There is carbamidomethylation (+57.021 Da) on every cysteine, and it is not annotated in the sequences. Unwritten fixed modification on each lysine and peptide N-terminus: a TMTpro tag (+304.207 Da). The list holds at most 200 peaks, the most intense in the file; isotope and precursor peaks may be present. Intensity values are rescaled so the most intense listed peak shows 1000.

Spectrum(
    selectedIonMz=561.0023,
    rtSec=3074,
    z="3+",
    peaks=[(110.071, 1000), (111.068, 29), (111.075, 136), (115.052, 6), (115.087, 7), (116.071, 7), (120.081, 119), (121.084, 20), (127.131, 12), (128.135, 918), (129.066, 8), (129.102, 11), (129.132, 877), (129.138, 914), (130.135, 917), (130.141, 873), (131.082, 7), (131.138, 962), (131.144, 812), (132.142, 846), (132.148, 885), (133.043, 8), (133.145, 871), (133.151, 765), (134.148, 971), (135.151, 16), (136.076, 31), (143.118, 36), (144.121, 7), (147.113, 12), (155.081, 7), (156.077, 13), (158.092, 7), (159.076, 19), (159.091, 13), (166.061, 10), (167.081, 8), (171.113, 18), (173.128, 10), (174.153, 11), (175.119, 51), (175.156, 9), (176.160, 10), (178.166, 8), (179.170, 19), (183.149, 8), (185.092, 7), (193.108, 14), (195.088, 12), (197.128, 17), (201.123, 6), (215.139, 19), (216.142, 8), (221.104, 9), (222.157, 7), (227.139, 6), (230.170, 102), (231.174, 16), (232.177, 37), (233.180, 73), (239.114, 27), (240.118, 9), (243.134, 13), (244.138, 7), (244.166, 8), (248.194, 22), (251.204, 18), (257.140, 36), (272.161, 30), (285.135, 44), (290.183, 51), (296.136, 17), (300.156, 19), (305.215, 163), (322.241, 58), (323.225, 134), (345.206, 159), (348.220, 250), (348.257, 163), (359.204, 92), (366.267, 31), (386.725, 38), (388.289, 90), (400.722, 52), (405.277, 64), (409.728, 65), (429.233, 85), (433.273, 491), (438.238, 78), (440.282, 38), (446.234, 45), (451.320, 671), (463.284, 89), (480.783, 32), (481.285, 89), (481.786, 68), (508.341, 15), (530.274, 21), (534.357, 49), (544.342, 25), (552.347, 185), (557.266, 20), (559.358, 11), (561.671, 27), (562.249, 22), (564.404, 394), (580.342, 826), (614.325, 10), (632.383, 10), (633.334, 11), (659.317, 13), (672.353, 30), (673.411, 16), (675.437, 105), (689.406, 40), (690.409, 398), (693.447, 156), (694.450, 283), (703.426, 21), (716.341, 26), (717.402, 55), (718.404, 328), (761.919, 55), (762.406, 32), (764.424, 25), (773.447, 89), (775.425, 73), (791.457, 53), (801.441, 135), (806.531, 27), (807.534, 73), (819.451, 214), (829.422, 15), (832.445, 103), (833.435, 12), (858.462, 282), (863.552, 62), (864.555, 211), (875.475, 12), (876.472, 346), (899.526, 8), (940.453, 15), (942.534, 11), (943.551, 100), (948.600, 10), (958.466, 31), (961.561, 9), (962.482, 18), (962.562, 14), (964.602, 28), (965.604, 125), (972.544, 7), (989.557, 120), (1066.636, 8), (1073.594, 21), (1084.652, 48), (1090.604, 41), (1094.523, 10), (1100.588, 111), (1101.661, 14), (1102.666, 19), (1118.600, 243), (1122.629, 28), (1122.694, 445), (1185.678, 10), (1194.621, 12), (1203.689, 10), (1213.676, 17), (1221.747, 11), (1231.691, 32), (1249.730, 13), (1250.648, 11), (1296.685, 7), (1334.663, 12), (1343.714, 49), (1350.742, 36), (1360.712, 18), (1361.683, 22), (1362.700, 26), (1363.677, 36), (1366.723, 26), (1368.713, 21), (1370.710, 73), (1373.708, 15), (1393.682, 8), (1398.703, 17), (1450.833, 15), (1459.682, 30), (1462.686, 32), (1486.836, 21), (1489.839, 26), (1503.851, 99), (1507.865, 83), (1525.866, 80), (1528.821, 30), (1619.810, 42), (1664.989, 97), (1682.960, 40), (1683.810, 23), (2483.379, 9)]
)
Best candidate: QFHTGIEIK (confidence 99%)
Chemical formula: C65[13C]14H127N15[15N]4O20
Monoisotopic mass: 1679.9856 Da
Precursor mass error: -0.3 ppm
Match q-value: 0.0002
Stretches of unproven order: none
Ion assignments: 110.071 = imm. H | 134.148 = reporter ion | 131.138 = reporter ion | 128.135 = reporter ion | 130.135 = reporter ion | 129.138 = reporter ion | 132.148 = reporter ion | 129.132 = reporter ion | 130.141 = reporter ion | 133.145 = reporter ion | 132.142 = reporter ion | 580.342 = b2 | 131.144 = reporter ion | 133.151 = reporter ion | 451.320 = y1 | 433.273 = b1 | 564.404 = y2 | 552.347 = a2 | 305.215 = cleaved tag | 693.447 = y3 | 111.075 = imm. H 13C | 120.081 = imm. F | 675.437 = y3-H2O | 359.204 = b3²⁺ | 429.233 = b5-H2O²⁺ | 438.238 = b5²⁺ | 409.728 = b4²⁺ | 405.277 = a1 | 863.552 = y5 | 717.402 = b3 | 400.722 = b4-H2O²⁺ | 285.135 = FH internal | 689.406 = a3 | 257.140 = FH-CO internal | 143.118 = GI-CO internal | 1231.691 = y8-NH3 | 272.161 = TGI internal | 964.602 = y6 | 806.531 = y4 | 239.114 = HT internal | 121.084 = imm. F 13C | 215.139 = IE-CO internal | 300.156 = GIE internal | 1102.666 = y7 13C | 159.076 = TG internal | 171.113 = GI internal | 296.136 = HTG internal | 135.151 = reporter ion | 1101.661 = y7 | 243.134 = IE internal | 127.131 = reporter ion | 875.475 = b5 | 221.104 = HT-H2O internal | 240.118 = HT internal 13C | 131.082 = TG-CO internal | 144.121 = GI-CO internal 13C

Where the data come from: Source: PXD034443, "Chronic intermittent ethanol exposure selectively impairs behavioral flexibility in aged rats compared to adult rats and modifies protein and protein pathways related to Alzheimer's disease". Sample from Rattus norvegicus. Conditions of this sample: material: hippocampus; time: aged (70 weeks old at start); tmt mix: ethanol gavage and water gavage rats; fraction: 8. The peptides come from proteins digested with trypsin. Data were collected on Q Exactive HF.